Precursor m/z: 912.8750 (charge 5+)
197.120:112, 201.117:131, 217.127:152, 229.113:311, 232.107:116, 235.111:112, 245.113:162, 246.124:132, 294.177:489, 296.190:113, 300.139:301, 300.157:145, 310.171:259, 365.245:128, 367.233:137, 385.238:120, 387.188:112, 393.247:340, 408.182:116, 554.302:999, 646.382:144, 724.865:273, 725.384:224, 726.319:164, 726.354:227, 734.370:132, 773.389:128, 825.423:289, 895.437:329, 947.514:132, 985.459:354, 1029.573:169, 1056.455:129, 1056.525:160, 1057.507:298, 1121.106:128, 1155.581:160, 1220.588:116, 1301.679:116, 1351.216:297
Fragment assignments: 310.171 -> y2, 554.302 -> y4, 726.354 -> y6, 825.423 -> y7, 985.459 -> y8, 1155.581 -> y10, 724.865 -> y13(2+), 300.157 -> b3, 773.389 -> b7, 387.188 -> internal-DALS
Peptide call: IDALSC(cam)LYVILC(cam)NHSPQVFHPHVQALVPPVVAC(cam)VGDPFYK
Match probability: 60%
Precursor neutral mass: 4559.339 Da

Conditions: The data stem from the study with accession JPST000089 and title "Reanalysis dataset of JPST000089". The material is from Homo sapiens. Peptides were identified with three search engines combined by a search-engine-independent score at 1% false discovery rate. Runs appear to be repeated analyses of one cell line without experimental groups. Experimental condition: strain: TIG-120; material: dermal fibroblast cells. The protease used was trypsin. Measurements were performed with TripleTOF 5600 as the instrument.